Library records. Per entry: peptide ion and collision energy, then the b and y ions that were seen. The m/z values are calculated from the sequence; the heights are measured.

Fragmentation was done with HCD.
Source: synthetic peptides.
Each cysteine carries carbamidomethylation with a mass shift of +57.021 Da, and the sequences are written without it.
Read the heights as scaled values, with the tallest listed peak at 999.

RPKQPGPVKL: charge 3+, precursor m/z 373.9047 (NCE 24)
132.102(259) [y1+]
191.632(5) [b3++]
228.663(45) [y4++]
254.161(318) [b2+]
255.661(477) [b4++]
257.173(13) [y5++]
260.197(209) [y2+]
304.187(116) [b5++]
305.700(999) [y6++]
332.698(360) [b6++]
369.729(12) [y7++]
381.224(77) [b7++]
382.256(954) [b3+]
430.759(388) [b8++]
433.777(34) [y8++]
456.318(310) [y4+]
494.806(359) [b9++]
510.315(465) [b4+]
513.340(190) [y5+]
607.367(17) [b5+]
610.392(773) [y6+]
664.389(32) [b6+]
860.510(49) [b8+]

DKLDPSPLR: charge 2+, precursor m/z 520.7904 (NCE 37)
175.119(56) [y1+]
244.129(112) [b2+]
285.174(11) [y5++]
288.203(3) [y2+]
357.213(89) [b3+]
385.256(25) [y3+]
463.277(20) [y8++]
472.240(57) [b4+]
569.341(999) [y5+]
656.325(3) [b6+]
684.367(107) [y6+]
797.452(96) [y7+]

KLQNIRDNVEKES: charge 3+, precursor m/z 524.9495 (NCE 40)
106.050(603) [y1+]
235.092(112) [y2+]
242.186(224) [b2+]
363.187(522) [y3+]
370.245(89) [b3+]
434.754(117) [b7++]
488.738(31) [y8++]
491.775(687) [b8++]
541.309(453) [b9++]
545.280(61) [y9++]
591.298(61) [y5+]
602.302(80) [y10++]
605.831(999) [b10++]
666.331(248) [y11++]
669.878(250) [b11++]
705.341(80) [y6+]
722.873(239) [y12++]
734.399(56) [b12++]
976.469(61) [y8+]
982.543(128) [b8+]
1081.611(126) [b9+]
1203.596(60) [y10+]
1210.654(390) [b10+]